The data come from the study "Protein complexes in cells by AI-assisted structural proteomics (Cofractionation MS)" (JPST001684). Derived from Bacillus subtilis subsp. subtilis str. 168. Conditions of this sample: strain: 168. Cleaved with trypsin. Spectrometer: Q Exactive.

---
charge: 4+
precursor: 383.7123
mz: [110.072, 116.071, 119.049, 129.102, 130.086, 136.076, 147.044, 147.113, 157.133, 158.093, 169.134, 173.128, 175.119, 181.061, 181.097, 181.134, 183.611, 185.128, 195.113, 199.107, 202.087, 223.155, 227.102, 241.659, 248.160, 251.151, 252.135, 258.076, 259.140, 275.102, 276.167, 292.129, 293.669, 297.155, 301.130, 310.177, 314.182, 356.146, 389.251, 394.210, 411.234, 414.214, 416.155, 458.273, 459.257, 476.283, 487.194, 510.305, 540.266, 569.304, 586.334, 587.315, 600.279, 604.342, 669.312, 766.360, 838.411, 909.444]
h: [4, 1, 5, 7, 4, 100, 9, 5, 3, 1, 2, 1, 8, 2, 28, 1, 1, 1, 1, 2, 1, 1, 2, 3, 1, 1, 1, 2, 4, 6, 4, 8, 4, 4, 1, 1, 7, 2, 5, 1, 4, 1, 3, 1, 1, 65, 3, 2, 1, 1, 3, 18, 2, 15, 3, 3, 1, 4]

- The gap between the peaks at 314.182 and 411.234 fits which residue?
  It works out to 97.052, which fits proline (P) (residue mass 97.053).

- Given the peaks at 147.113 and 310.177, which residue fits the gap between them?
  For a gap of 163.064, the match is tyrosine (Y), with residue mass 163.063.

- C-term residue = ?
  That is lysine (K).

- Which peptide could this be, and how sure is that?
  KGQPVIADYHIYK (0.99)

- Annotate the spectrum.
  147.113 = y_1 | 310.177 = y_2 | 838.411 = y_6 | 909.444 = y_7 | 314.182 = b_3 | 411.234 = b_4 | 510.305 = b_5 | 129.102 = y_1-H2O | 130.086 = y_1-NH3 | 297.155 = b_3-NH3 | 394.210 = b_4-NH3 | 414.214 = internal YHI | 416.155 = internal DYH | 487.194 = internal ADYH | 110.072 = imm(H) | 136.076 = imm(Y)

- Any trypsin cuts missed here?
  1 (after K1).

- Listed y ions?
  y1, y2, y6 and y7.

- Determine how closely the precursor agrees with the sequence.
  The m/z should be 383.7121 in theory, so the error is +0.4 ppm.

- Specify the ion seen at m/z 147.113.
  The ion observed at m/z 147.113 is y_1. It represents the last residue (K), charge 1+.